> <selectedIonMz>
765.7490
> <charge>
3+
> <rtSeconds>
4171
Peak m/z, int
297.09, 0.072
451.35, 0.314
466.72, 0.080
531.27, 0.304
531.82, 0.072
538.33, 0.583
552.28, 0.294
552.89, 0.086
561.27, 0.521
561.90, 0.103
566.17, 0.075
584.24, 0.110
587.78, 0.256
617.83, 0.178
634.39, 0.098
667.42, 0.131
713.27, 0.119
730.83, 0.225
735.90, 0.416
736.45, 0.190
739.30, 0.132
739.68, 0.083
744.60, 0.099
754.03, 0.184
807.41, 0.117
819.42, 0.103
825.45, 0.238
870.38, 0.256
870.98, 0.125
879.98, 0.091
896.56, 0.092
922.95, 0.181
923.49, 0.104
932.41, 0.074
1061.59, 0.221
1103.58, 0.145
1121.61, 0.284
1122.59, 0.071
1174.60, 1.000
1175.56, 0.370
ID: (tmtpro)-N(deam)GGVGEIELPQAGTESK(tmtpro), probability 0.90
Calculated mass: 2294.2251 Da
Error: +0.0 ppm
Cleavages seen: 9 of 16
From protein: Putative protease (KY5_5256, A0A291QFL8)
Residues: 243-259
Protein's organism: Streptomyces formicae
Measured neutral mass: 2294.225 Da
Peaks accounted for: 451.35: y1 | 466.72: b7++ | 531.27: b8++ | 538.33: y2 | 552.28: y8-H2O++ | 561.27: y8++ | 587.78: b9++ | 617.83: y9++ | 667.42: y3 | 735.90: b12++ | 739.30: y11++ | 807.41: y5-H2O | 819.42: b6 | 825.45: y5 | 870.38: b15-H2O++ | 896.56: y6 | 922.95: b16++ | 932.41: b7 | 1061.59: b8 | 1103.58: y8-H2O | 1121.61: y8 | 1122.59: y8 13C | 1174.60: b9 | 1175.56: b9 13C

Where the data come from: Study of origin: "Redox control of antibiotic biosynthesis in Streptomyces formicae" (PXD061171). Sample: Streptomyces formicae. Digestion protease: trypsin. Instrument = Orbitrap Eclipse; fragmentation = CID. Fragment m/z values are accurate only to about 0.5.